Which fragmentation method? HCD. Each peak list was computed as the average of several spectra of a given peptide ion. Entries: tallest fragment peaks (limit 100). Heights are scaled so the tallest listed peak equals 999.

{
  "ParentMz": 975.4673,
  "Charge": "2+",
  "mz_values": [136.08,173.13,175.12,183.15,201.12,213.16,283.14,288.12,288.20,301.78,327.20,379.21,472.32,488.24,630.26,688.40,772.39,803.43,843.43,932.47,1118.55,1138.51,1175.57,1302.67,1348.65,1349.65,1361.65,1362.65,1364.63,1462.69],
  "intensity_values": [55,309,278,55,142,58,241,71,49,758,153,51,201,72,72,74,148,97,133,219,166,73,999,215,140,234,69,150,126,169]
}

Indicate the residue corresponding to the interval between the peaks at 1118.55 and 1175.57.
The gap amounts to 57.02; the matching residue is glycine (G) at residue mass 57.02.

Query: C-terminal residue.
R, that is, arginine.

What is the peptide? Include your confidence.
{"SITDAC[Carbamidomethyl]I[Methyl]GWEDTDALLR": 0.99}

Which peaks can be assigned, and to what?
{"1175.57": "y10", "173.13": "a2", "175.12": "y1", "932.47": "y8", "1302.67": "y11", "472.32": "y4", "1462.69": "y12", "1118.55": "y9", "201.12": "b2", "803.43": "y7", "688.40": "y6", "488.24": "b5", "630.26": "b6-18", "288.12": "internal TDA", "288.20": "y2"}

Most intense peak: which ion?
m/z 1175.57 is assigned as y10, that is, the last 10 residues (GWEDTDALLR), charge 1+.